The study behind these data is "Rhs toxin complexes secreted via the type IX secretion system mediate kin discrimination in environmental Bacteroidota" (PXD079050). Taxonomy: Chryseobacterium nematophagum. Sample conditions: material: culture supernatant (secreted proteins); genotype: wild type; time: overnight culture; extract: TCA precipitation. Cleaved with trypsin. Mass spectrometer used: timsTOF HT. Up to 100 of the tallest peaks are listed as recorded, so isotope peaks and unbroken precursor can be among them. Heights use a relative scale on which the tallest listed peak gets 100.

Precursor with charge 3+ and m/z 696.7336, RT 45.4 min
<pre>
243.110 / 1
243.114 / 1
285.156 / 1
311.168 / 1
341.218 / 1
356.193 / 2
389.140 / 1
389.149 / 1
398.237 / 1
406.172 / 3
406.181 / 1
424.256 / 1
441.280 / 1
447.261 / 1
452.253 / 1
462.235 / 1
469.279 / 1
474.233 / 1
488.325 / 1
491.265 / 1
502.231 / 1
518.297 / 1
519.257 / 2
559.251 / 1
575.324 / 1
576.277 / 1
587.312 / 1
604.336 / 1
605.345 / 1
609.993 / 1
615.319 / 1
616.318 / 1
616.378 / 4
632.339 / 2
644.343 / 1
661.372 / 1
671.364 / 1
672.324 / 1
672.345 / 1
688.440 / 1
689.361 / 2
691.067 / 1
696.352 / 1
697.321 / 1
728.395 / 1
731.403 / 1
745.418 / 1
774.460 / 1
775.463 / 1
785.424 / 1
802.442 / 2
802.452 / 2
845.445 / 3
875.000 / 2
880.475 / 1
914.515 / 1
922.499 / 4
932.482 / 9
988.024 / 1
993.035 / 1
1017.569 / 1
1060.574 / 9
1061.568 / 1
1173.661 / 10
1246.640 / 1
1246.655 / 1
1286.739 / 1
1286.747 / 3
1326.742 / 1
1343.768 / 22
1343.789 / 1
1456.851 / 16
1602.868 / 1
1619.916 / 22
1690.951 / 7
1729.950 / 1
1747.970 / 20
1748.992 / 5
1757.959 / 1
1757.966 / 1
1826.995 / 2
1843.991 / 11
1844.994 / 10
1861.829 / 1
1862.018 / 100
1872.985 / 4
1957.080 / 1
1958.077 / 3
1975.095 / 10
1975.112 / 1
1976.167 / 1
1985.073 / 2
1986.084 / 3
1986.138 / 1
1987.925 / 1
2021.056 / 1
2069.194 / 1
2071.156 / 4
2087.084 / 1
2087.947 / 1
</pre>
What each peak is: 243.110 int. NGA; 285.156 int. ING; 341.218 b3; 356.193 int. INGA; 398.237 b4; 406.172 int. NGAY; 441.280 a5; 447.261 int. YIGI; 452.253 b5-NH3; 469.279 b5; 488.325 y4; 615.319 b6-NH3; 616.318 b6-NH3 iso1; 616.378 y5; 632.339 b6; 728.395 b7-NH3; 731.403 y6; 745.418 b7; 785.424 b8-NH3; 802.442 b8; 845.445 y7; 922.499 y17-H2O(2+); 932.482 y8; 1060.574 y9; 1061.568 y9 iso1; 1173.661 y10; 1286.747 y11; 1326.742 y12-NH3; 1343.768 y12; 1456.851 y13; 1602.868 y14-NH3; 1619.916 y14; 1690.951 y15; 1729.950 y16-H2O; 1747.970 y16; 1843.991 y17-H2O; 1844.994 y17-H2O iso1; 1862.018 y17; 1957.080 y18-H2O; 1958.077 y18-NH3; 1975.095 y18
Rank 1: LINGAYIGILKSNDQTIVR
Certainty: 0.99
Mods: none | Intensity explained: 82% | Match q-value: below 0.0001 | Protein match: T9SS C-terminal target domain-containing protein (D1632_10965, A0A3M7LF37) | Position in protein: 369-387 | Measured neutral mass: 2087.179 Da | Order not fixed by the main ion series: T16-R19